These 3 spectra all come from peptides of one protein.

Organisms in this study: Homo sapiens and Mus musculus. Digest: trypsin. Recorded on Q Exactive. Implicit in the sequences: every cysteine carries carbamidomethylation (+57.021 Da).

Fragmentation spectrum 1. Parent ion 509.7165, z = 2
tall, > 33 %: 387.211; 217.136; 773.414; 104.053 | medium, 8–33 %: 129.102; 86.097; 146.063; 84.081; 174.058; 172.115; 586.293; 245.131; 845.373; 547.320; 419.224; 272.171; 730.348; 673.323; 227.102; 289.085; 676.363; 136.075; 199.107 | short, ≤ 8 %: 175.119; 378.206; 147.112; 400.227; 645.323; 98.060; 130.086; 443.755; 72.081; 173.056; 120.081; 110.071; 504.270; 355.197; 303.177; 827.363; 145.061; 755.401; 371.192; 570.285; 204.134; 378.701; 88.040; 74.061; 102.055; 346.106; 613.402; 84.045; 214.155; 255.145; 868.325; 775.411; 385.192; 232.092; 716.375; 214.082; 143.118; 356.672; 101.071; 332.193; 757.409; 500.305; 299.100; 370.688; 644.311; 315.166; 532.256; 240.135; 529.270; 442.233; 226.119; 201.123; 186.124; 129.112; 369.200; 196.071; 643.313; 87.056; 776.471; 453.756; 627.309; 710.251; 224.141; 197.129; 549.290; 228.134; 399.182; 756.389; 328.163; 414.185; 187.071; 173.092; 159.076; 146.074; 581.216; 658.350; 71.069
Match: (ac)-MDGSGEQPR
Reliability: very strong
Peaks accounted for:
175.12: y1
272.17: y2
400.23: y3
529.27: y4
586.29: y5
673.32: y6
730.35: y7
845.37: y8
174.06: b1
289.09: b2
346.11: b3
255.15: y2-NH3
328.16: y6-H2O²⁺
356.67: y7-H2O²⁺
827.36: y8-H2O
414.19: y8-H2O²⁺
146.06: a1
84.05: imm. E-H2O
88.04: imm. D
101.07: imm. Q
102.06: imm. E
104.05: imm. M
129.11: imm. R

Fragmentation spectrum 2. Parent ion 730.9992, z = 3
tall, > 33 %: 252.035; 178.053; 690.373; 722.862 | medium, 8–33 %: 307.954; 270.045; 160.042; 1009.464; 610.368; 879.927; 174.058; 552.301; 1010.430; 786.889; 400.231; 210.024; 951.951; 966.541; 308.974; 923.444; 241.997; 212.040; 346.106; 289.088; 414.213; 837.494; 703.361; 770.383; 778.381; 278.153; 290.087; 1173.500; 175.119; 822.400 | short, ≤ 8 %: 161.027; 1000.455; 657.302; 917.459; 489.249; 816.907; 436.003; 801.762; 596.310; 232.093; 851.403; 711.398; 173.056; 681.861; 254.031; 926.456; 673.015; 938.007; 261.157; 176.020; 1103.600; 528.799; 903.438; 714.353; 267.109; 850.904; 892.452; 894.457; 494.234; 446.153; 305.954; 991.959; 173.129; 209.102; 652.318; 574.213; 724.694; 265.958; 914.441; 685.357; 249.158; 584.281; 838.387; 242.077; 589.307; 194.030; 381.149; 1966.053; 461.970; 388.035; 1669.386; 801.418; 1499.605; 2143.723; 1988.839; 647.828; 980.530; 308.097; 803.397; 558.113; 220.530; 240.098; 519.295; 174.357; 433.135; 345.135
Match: (ac)-MDGSGEQPRGGGPTSSEQIMK
Reliability: very strong
Peaks accounted for:
278.15: y2
519.30: y4
822.40: y7
923.44: y8
722.86: y14²⁺
786.89: y15²⁺
879.93: y17²⁺
951.95: y19²⁺
1009.46: y20²⁺
174.06: b1
289.09: b2
346.11: b3
433.14: b4
714.35: y14-NH3²⁺
778.38: y15-NH3²⁺
914.44: y18-H2O²⁺
1000.46: y20-H2O²⁺

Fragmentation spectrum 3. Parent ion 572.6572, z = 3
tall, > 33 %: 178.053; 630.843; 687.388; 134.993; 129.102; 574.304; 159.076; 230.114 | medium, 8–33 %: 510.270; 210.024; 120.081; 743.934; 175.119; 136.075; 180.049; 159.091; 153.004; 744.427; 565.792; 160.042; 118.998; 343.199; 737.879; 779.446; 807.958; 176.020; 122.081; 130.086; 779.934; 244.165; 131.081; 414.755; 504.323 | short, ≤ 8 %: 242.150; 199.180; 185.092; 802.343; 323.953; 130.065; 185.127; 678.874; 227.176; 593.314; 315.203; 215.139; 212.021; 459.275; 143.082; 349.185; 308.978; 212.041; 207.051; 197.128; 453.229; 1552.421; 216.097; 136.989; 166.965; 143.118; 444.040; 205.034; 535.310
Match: TGALLLQGFIQDRAGR
Reliability: very strong
Peaks accounted for:
175.12: y1
459.28: y4
574.30: y5
510.27: y9²⁺
630.84: y11²⁺
687.39: y12²⁺
743.93: y13²⁺
779.45: y14²⁺
807.96: y15²⁺
159.08: b2
230.11: b3
343.20: b4
565.79: y10-NH3²⁺
678.87: y12-NH3²⁺
131.08: a2
315.20: a4
185.13: int AL
199.18: int LL-CO
227.18: int LL
242.15: int LQ
120.08: imm. F

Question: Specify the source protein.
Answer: Apoptosis regulator BAX (BAX, Q07812, Homo sapiens).

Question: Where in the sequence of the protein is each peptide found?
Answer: MDGSGEQPR (1-9), MDGSGEQPRGGGPTSSEQIMK (1-21), TGALLLQGFIQDRAGR (22-37).

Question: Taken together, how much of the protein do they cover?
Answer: 37 of 192 residues; coverage 19%.